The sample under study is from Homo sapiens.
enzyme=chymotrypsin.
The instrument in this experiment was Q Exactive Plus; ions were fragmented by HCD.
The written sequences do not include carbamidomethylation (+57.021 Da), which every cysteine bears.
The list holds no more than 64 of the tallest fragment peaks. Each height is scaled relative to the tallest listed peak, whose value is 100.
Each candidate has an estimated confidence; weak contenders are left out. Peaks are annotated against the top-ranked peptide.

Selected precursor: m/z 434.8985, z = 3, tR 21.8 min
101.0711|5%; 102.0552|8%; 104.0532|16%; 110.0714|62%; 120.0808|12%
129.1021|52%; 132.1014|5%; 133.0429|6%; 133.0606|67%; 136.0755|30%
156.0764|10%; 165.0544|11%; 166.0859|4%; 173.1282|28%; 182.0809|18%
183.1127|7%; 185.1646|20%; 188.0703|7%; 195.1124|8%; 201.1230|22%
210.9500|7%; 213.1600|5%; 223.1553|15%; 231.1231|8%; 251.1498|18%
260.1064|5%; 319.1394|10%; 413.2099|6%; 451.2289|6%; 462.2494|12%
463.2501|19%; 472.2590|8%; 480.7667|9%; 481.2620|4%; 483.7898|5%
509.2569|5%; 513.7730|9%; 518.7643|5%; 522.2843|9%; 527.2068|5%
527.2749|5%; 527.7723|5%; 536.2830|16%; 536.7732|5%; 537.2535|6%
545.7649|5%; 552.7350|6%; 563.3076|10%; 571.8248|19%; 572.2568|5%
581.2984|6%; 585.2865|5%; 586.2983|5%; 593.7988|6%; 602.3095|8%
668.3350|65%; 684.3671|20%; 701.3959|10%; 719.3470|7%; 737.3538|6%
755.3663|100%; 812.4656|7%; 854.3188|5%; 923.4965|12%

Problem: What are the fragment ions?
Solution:
* 133.0606 = y1+
* 545.7649 = y9++
* 602.3095 = y10++
* 213.1600 = b2+
* 684.3671 = b6+
* 812.4656 = b7+
* 472.2590 = b8++
* 536.2830 = b9++
* 537.2535 = y9-NH3++
* 593.7988 = y10-NH3++
* 463.2501 = b8-H2O++
* 527.2749 = b9-H2O++
* 527.7723 = b9-NH3++
* 185.1646 = a2+
* 101.0711 = immonium Q
* 102.0552 = immonium E
* 104.0532 = immonium M

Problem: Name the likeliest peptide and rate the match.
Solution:
1. VIREGEKMQVN (almost certain)

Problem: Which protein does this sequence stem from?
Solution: Sodium/potassium-transporting ATPase subunit alpha-3 (ATP1A3, P13637), residues 161 to 171.

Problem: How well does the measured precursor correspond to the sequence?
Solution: The deviation from the calculated m/z of 434.8993 is -1.9 ppm.

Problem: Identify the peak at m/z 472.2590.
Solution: m/z 472.2590 is assigned as b8++, that is, the first 8 residues (VIREGEKM), charge 2+.

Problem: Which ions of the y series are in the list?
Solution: y1, y9 and y10.